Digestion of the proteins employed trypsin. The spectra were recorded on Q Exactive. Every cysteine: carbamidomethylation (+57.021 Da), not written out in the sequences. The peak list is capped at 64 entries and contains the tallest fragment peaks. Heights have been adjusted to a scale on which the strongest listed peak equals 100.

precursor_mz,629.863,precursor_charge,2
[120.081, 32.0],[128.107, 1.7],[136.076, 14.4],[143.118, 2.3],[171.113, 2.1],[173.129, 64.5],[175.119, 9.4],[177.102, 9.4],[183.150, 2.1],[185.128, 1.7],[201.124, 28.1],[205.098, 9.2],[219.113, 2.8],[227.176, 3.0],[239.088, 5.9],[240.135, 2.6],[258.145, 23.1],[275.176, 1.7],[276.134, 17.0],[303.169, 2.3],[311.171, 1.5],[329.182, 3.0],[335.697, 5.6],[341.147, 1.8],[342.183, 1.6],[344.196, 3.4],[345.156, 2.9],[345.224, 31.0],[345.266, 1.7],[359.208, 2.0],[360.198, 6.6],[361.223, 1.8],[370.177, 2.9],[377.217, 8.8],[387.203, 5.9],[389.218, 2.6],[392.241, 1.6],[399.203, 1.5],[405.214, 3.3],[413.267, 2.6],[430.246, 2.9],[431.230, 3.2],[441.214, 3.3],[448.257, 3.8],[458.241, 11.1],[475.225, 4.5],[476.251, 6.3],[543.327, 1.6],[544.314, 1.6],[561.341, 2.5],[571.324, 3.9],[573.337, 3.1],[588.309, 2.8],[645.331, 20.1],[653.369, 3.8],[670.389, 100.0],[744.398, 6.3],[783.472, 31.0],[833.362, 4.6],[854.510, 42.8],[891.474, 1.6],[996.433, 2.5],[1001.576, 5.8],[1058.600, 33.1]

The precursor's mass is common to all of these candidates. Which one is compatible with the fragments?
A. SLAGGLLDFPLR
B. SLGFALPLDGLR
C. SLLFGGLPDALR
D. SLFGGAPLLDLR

SLGFALPLDGLR, labeled B. Counting the matched b and y ions gives 4 for A, 14 for B, 4 for C and 5 for D.

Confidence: 99%
Fragment assignments: 670.389 [y6+]; 173.129 [a2+]; 854.510 [y8+]; 1058.600 [y10+]; 120.081 [immonium F]; 345.224 [y3+]; 783.472 [y7+]; 201.124 [b2+]; 258.145 [b3+]; 276.134 [internal-GFA]; 458.241 [b5-H2O+]; 177.102 [internal-GF-CO]; 175.119 [y1+]; 205.098 [internal-GF]; 377.217 [a4+]; 476.251 [b5+]; 387.203 [b4-H2O+]; 1001.576 [y9+]; 335.697 [y6++]; 571.324 [b6-H2O+]; 448.257 [a5+]; 405.214 [b4+]; 573.337 [y5+]; 219.113 [internal-FA]; 240.135 [b3-H2O+]; 389.218 [internal-LGFA]; 143.118 [internal-LG-CO]; 171.113 [internal-LG]; 185.128 [internal-AL]; 392.241 [y7++]